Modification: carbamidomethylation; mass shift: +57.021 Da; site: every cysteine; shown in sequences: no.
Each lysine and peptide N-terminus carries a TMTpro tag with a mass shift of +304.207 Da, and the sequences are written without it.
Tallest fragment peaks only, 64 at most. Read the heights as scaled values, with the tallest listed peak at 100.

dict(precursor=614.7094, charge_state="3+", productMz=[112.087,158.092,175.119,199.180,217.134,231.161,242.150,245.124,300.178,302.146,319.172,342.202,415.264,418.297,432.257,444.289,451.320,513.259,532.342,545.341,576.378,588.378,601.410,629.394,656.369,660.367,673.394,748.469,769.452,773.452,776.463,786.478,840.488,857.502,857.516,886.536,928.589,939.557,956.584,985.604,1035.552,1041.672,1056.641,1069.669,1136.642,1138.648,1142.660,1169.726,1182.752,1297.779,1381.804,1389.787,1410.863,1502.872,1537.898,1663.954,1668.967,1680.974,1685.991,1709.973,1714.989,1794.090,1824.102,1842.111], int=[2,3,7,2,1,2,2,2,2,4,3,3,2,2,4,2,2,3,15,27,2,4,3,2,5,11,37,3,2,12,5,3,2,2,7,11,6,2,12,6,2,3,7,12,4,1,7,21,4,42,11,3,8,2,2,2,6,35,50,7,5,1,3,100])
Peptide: RPDLAVLLDLIGSR (confidence 0.99)
Modified residues: only the fixed ones
Elemental formula: C76[13C]7H145N21[15N]2O23
Theoretical neutral mass: 1841.1059 Da
Precursor mass error: +0.2 ppm
Share of listed intensity explained: 68%
Cleavages seen: 11 of 13
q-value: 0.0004
Species: Python bivittatus
Neutral mass: 1841.106 Da
Stretches of unproven order: P2-D3, G12-S13
Peak labels:
R-NH3 immonium: 112.09
y1-NH3: 158.09
y1: 175.12
b1++: 231.16
y2-NH3: 245.12
y3-NH3: 302.15
y3: 319.17
int. LLD: 342.20
y4: 432.26
y5: 545.34
b3-NH3: 656.37
y6: 660.37
b3: 673.39
b4-NH3: 769.45
y7: 773.45
b4: 786.48
b5-NH3: 840.49
b5: 857.52
y8: 886.54
a6: 928.59
b6-NH3: 939.56
b6: 956.58
y9: 985.60
a7: 1041.67
y10: 1056.64
b7: 1069.67
y11: 1169.73
b8: 1182.75
b9: 1297.78
y13: 1381.80
b10: 1410.86
prec: 1842.11

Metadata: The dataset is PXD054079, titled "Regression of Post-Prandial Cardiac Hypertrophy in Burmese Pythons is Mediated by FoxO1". The analysed material came from Python bivittatus. Experimental condition: material: heart ventricle tissue; mixed: pooled feeding timepoints (TMT multiplex). Cleavage enzyme: trypsin. Instrument | Q Exactive HF-X. Where isotope peaks gave a fragment's charge, it was converted to its singly charged m/z.